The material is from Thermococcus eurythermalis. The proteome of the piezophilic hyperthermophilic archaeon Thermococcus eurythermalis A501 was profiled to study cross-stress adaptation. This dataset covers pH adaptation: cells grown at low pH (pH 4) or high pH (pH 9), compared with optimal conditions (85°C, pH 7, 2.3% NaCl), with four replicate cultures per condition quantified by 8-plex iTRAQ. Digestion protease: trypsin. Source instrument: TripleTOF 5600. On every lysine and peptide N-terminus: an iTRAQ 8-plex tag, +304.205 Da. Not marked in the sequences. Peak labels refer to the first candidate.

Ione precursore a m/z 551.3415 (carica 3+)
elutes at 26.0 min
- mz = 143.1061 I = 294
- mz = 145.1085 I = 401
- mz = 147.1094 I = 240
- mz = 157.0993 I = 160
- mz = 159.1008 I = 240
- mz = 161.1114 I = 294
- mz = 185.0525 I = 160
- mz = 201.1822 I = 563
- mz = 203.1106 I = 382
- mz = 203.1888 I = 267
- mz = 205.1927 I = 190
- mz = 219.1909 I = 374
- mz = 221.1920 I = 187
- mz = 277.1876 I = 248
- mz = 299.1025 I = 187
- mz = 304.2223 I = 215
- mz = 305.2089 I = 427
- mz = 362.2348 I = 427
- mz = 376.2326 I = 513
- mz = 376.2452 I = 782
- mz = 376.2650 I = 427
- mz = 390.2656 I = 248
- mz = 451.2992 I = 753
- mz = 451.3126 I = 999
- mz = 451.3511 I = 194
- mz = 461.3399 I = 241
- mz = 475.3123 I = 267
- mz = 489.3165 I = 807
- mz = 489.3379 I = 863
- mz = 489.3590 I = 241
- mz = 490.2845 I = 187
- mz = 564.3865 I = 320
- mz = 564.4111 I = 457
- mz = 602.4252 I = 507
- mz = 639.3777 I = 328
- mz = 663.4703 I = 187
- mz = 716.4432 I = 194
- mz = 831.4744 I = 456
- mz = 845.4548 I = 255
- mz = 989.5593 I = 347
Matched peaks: y1 +K 451.3126, y2 +I 564.4111, y3 +V 663.4703, b1 +A 376.2452, b2 +L 489.3379, b3 +L 602.4252, b4 +N 716.4432, b5 +D 831.4744, b7 +SA 989.5593, a2 461.3399, intact tag 305.2089
Peptide call: ALLNDSAVIK
Match probability: 99%
Other candidates: none in contention
PTMs: only the fixed ones | Chemical formula: C60[13C]14H130N18[15N]2O21 | Calculated mass: 1651.0130 Da | Mass error: -6.2 ppm | Bond coverage: 8 of 9 | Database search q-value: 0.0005 | Residues whose order the peaks leave open: S6-A7